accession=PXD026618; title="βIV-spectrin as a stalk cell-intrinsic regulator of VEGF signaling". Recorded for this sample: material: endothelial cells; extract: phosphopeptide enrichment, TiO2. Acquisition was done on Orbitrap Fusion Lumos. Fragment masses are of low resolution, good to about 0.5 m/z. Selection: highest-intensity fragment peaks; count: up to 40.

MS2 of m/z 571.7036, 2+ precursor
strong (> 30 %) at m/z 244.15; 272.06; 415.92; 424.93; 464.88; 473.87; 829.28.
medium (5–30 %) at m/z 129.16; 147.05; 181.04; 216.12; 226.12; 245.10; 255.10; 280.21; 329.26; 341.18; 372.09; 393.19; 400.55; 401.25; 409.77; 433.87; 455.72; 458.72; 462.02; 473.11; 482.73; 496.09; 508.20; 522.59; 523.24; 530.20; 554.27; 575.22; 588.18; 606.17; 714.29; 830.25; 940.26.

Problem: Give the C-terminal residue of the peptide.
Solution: R, arginine.

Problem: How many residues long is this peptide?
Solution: It has 9 residues.

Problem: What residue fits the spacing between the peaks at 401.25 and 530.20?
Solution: The interval measures 128.95 and matches glutamate (E), residue mass 129.04.

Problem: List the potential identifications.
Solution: SQDS[Phospho]DEEPR
Chance of being right: 95%
Alternatives: n/a

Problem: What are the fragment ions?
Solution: b2 (216.12) | y2-NH3 (255.10) | y2 (272.06) | y3 (401.25) | prec-H3PO4++ (522.59) | y4 (530.20) | y6-H3PO4 (714.29) | y7-H3PO4 (829.28) | y7-H3PO4 M+1 (830.25) | a8 (940.26)

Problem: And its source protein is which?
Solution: Bromodomain-containing protein 8 (Brd8, Q8R3B7), residues 614 to 622.